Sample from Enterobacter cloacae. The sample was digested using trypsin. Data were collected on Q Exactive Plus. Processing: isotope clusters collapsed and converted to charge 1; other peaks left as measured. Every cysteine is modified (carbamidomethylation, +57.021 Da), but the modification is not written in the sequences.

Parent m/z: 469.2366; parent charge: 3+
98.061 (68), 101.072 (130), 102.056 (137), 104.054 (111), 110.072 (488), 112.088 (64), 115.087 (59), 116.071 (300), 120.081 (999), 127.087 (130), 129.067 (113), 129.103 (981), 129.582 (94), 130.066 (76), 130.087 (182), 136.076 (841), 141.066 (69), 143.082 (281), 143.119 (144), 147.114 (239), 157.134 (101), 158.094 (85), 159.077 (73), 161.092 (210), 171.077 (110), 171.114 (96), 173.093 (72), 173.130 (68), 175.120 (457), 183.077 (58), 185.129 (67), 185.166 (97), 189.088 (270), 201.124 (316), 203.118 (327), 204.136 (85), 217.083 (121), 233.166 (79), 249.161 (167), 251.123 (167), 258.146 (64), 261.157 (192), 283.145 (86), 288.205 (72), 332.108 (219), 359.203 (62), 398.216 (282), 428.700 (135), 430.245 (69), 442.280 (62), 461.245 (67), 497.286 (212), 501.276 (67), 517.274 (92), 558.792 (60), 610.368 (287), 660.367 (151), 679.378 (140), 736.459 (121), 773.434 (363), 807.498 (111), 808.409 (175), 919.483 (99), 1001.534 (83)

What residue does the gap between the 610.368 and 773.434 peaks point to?
A difference of 163.066 is observed; it matches tyrosine (Y), residue mass 163.063.

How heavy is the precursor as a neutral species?
1404.688 Da, found by subtracting 1.00728 from the m/z and multiplying the difference by 3.

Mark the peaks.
{"imm H": 110.072, "y1-H2O": 129.103, "y1-NH3": 130.087, "imm Y": 136.076, "y1": 147.114, "a2": 161.092, "b2-H2O": 171.077, "b2": 189.088, "y2": 204.136, "y3": 261.157, "internal-TDD": 332.108, "y4": 398.216, "y5": 497.286, "y9(2+)": 501.276, "y10(2+)": 558.792, "y6": 610.368, "y7": 773.434}

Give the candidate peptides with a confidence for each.
STTDDLYLVHGGK [0.99]

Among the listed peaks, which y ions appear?
y1, y2, y3, y4, y5, y6, y7, y9 and y10.

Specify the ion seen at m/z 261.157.
Peak m/z 261.157 -> y3: the last 3 residues (GGK), charge 1+.